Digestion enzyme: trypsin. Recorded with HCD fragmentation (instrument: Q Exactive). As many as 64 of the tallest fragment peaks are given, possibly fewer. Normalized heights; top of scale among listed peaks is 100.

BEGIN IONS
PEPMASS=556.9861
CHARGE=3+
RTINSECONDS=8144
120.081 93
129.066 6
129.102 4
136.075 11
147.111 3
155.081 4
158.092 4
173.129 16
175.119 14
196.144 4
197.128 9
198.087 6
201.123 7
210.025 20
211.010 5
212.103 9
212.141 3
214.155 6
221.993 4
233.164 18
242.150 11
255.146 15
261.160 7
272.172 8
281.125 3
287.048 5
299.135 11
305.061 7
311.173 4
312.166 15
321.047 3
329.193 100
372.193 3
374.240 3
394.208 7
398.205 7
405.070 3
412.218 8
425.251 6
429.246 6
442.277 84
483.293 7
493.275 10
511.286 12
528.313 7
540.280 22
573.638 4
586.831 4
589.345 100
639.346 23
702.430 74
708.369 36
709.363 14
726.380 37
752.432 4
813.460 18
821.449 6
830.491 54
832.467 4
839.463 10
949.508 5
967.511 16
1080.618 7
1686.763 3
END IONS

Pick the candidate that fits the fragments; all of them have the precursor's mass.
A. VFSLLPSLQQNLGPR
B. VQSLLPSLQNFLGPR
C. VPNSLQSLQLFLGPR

Option C. For the b and y ions, the match counts are 4 for A, 6 for B and 15 for C.

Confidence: highly likely
Marked peaks: y1+ +R 175.119, y2+ +P 272.172, y3+ +G 329.193, y4+ +L 442.277, y5+ +F 589.345, y6+ +L 702.430, y7+ +Q 830.491, b2+ +VP 197.128, b3+ +N 311.173, b4+ +S 398.205, b5+ +L 511.286, b6+ +Q 639.346, b7+ +S 726.380, b8+ +L 839.463, b9+ +Q 967.511, y1-NH3+ 158.092, y2-NH3+ 255.146, y3-NH3+ 312.166, y4-NH3+ 425.251, y7-NH3+ 813.460, b5-H2O+ 493.275, b7-H2O+ 708.369, b8-H2O+ 821.449, b9-H2O+ 949.508, a5+ 483.293, GP internal 155.081, SL-CO internal 173.129, SL internal 201.123, PN internal 212.103, LQ-CO internal 214.155, LF-CO internal 233.164, LQ internal 242.150, LF internal 261.160, PNS-H2O internal 281.125, PNS internal 299.135, PNSL internal 412.218, PNSLQ internal 540.280, Imm-F 120.081